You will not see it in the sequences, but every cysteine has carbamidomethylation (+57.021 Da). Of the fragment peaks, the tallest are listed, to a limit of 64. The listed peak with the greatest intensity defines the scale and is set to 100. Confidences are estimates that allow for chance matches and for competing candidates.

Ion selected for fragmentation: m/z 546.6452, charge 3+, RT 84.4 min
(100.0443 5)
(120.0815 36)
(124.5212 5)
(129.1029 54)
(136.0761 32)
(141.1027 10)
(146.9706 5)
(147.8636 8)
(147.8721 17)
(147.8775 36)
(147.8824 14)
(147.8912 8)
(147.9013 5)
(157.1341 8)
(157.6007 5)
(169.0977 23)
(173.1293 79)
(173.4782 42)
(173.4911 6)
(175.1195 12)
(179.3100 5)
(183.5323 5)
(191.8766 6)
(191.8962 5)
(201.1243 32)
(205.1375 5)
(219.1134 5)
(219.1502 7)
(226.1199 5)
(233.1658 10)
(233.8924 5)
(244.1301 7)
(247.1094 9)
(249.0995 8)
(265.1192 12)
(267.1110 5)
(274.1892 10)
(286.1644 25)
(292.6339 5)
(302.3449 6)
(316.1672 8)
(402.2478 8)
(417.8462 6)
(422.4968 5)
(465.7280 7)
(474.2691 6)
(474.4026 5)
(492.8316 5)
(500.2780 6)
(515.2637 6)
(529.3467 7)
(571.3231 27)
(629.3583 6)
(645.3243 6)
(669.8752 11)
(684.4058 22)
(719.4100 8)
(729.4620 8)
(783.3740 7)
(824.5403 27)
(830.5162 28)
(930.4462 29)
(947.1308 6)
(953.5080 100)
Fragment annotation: [(173.13, "a2"), (175.12, "y1"), (201.12, "b2"), (226.12, "VGS-H2O internal"), (244.13, "VGS internal"), (274.19, "y2"), (286.16, "y5^2+"), (474.27, "y4"), (571.32, "y5"), (669.88, "y13^2+"), (684.41, "y6"), (719.41, "y14^2+"), (953.51, "y9")]
Potential peptides:
1) SLVGSLKPGDIPAEVR [99%]
Modifications: none
Precursor mass error: -0.6 ppm
Termini: one end was not made by the enzyme
Order taken from the database: S1-L2, G4-K7, P8-D10, A13-E14

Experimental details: The origin of the sample is Nitratidesulfovibrio vulgaris str. Hildenborough. The sample: strain: Hildenborough DSM 644; material: whole cell pellet; treatment: no sulfamethoxazole; dose: 0 µM; medium: hydrogen, acetate, sulfate; time: day 31, late stationary phase; extract: tryptic digest of crude extract. Proteins were proteolysed with trypsin. Measured on Orbitrap Fusion (HCD).